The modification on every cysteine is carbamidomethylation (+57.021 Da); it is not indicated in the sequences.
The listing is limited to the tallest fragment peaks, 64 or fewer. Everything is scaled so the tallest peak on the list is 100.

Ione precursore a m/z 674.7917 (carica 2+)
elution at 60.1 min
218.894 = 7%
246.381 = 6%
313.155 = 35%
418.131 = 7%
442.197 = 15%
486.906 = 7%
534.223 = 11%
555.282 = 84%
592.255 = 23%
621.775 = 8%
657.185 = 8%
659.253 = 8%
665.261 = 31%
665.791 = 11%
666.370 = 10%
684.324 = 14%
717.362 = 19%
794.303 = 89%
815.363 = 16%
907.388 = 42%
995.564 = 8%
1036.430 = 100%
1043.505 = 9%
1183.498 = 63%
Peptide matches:
#1 EFEQMELEFF | 99%
Calculated mass: 1347.5693 Da | Precursor error: -0.3 ppm | Share of listed intensity explained: 81% | Cleavages seen: 6 of 9 | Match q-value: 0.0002 | Protein match: Glycine--tRNA ligase (glyQS, P67034) | Precursor neutral mass: 1347.569 Da
Peaks accounted for:
218.894 = 7% n/a
246.381 = 6% n/a
313.155 = 35% y2
418.131 = 7% n/a
442.197 = 15% y3
486.906 = 7% n/a
534.223 = 11% b4
555.282 = 84% y4
592.255 = 23% n/a
621.775 = 8% n/a
657.185 = 8% n/a
659.253 = 8% n/a
665.261 = 31% b5
665.791 = 11% parent-H2O²⁺
666.370 = 10% n/a
684.324 = 14% y5
717.362 = 19% n/a
794.303 = 89% b6
815.363 = 16% y6
907.388 = 42% b7
995.564 = 8% n/a
1036.430 = 100% b8
1043.505 = 9% n/a
1183.498 = 63% b9

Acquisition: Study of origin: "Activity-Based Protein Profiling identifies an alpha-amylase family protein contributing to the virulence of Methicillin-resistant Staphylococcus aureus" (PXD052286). The sample under study is from Staphylococcus aureus. Activity-based protein profiling was used to find active retaining glycosidases in methicillin-resistant Staphylococcus aureus as possible drug targets. Live USA300 JE2 cells were labelled with a cocktail of three biotinylated glycosidase probes or with DMSO vehicle, in three biological replicates, and the probe-bound proteins were enriched on streptavidin and identified by LC-MS/MS. Candidate enzymes were then tested by CRISPRi silencing for growth, biofilm formation and virulence. Sample details: strain: USA300 JE2; material: cells; medium: tryptic soy agar with 100 mM MgCl2; time: 24 h growth; extract: streptavidin enrichment of probe-labelled proteins. The peptides come from proteins digested with trypsin. Instrument = LTQ Orbitrap; fragmentation = CID.